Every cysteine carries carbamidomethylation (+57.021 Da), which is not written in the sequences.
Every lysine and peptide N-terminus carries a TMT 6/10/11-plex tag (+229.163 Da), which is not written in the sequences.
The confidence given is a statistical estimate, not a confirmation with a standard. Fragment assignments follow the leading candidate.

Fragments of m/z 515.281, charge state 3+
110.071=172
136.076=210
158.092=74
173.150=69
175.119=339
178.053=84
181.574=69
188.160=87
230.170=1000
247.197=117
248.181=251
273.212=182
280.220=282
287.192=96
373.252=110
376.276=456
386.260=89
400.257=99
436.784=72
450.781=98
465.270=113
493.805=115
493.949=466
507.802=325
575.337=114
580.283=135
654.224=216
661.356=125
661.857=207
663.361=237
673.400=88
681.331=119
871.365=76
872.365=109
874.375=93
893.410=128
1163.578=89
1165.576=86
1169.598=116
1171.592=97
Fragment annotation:
y1: 175.12
y4: 580.28
y5: 681.33
y1-NH3: 158.09
y7-CH4SO: 893.41
precursor-CH4SO+++: 493.95
imm(Y): 136.08
whole tag: 230.17
Sequences that fit:
1. KM[Oxidation]ETNYQR (prob. 90%)
Mods: oxidation on M2
Chemical formula: C60[13C]8H112N16[15N]2O20S
Theoretical neutral mass: 1542.8230 Da
Explained intensity: 35%
Backbone bonds with an ion: 3 of 7
From protein: Elongator complex protein 1 (Elp1, Q7TT37)
Position in protein: 927-934
Protein's organism: Mus musculus
Measured neutral mass: 1542.821 Da

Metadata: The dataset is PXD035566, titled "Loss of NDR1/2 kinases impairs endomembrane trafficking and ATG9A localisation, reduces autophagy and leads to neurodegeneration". Taxon: Mus musculus. Recorded for this sample: strain: C57BL/6J background; material: hippocampus; time: postnatal day 20; extract: total proteome (phospho-enrichment flow-through), high-pH reversed-phase fraction; tmt mix: 5 control and 5 Ndr1/2 double knockout hippocampi; fraction: high-pH fraction 4. The proteins underwent trypsin digestion. Instrument = Orbitrap Eclipse; fragmentation = HCD.